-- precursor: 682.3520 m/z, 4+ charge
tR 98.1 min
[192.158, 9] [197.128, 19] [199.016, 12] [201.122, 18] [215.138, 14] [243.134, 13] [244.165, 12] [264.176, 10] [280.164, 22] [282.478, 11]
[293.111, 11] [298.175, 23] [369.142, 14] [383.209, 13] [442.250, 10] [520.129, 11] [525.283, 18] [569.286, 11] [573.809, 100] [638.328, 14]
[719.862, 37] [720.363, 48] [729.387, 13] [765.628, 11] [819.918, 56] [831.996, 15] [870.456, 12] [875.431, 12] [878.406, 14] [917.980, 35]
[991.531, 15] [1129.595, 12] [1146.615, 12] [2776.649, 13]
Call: VSDTTFAGIPVTVYEPPAGGEGHLRR
ID confidence: tentative
Next best: n/a
What each peak is:
m/z 197.128: internal PV
m/z 201.122: internal VT
m/z 280.164: internal PVT-H2O
m/z 293.111: internal YE
m/z 298.175: internal PVT
m/z 525.283: y10++
m/z 573.809: y11++
m/z 638.328: y12++
m/z 719.862: y13++
m/z 720.363: y13++ 13C
m/z 819.918: y15++
m/z 917.980: y17++
m/z 1146.615: y11

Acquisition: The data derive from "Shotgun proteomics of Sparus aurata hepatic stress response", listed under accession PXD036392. The analysed material came from Sparus aurata. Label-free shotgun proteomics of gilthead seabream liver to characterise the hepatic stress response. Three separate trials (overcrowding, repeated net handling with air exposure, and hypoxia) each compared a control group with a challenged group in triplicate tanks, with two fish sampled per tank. Sample details: material: liver; trial: net handling; time: 45 days. Proteolysis: trypsin. What were the spectra measured on? Q Exactive.